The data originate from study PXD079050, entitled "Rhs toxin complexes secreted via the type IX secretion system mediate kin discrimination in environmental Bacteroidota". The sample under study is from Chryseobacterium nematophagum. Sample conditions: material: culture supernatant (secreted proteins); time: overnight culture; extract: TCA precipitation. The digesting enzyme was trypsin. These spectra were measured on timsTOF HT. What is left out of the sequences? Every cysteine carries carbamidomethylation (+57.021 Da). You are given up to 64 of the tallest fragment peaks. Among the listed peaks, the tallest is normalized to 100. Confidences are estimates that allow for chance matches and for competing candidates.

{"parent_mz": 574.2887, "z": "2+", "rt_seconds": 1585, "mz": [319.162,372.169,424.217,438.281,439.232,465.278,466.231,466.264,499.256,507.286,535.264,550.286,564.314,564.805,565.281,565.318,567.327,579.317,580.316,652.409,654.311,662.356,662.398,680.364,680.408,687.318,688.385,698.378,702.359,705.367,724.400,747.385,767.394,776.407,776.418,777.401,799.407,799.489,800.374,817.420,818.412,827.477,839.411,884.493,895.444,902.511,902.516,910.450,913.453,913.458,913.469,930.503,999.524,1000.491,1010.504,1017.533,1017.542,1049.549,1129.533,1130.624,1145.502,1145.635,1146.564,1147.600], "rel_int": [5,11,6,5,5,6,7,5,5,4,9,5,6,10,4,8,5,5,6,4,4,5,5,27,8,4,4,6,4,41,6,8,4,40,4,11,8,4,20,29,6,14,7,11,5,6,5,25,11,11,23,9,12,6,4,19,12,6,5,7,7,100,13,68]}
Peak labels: 535.264 [y4+] | 705.367 [y6+] | 776.407 [y7+] | 913.469 [y8+] | 372.169 [b3+] | 895.444 [y8-H2O+] | 565.281 [p-H2O++]
Peptide: AYHAGISSWR (prob. 0.90)
Formula: C52H74N16O14
Theoretical neutral mass: 1146.5570 Da
Precursor error: +5.1 ppm
Matched intensity: 18%
Cleavages seen: 4 of 9
Neutral mass: 1146.563 Da